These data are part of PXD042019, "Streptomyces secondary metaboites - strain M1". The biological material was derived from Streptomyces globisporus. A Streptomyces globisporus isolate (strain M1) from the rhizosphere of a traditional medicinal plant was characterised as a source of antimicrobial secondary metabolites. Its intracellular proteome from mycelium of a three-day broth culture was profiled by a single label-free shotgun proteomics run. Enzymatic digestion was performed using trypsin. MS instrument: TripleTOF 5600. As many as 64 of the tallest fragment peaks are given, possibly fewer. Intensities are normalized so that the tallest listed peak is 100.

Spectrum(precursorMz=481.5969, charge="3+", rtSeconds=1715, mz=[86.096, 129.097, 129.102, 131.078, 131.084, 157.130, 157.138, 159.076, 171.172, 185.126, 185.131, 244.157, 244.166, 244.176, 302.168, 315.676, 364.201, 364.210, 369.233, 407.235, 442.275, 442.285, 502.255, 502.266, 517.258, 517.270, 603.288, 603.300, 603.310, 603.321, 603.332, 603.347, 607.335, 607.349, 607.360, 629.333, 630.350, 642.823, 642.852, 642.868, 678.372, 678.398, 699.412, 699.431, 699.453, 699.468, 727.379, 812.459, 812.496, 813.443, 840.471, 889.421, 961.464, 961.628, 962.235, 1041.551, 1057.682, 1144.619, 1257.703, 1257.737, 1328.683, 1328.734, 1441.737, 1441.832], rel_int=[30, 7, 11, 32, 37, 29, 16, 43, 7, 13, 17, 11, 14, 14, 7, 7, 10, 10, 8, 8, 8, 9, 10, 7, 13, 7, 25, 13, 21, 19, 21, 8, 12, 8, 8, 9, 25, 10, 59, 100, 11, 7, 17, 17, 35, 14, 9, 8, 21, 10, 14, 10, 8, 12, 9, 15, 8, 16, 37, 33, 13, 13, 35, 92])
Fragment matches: y2 (244.17), y5 (502.27), y6 (603.31), y8 (813.44), y8^2+ (407.24), y11^2+ (607.34), y12^2+ (642.85), y13^2+ (678.37), b2 (159.08), b5 (517.26), b6 (630.35), b6^2+ (315.68), b7 (727.38), b7^2+ (364.20), b8 (840.47), y1-H2O (129.10), a2 (131.08), imm(L/I) (86.10)
Ranking:
1) SAAMRIPITGSNPK (0.99)
Modified residues: none | Elemental formula: C61H107N19O19S | Calculated mass: 1441.7711 Da | Mass error: -1.6 ppm | Bonds covered: 9 of 13 | Measured neutral mass: 1441.769 Da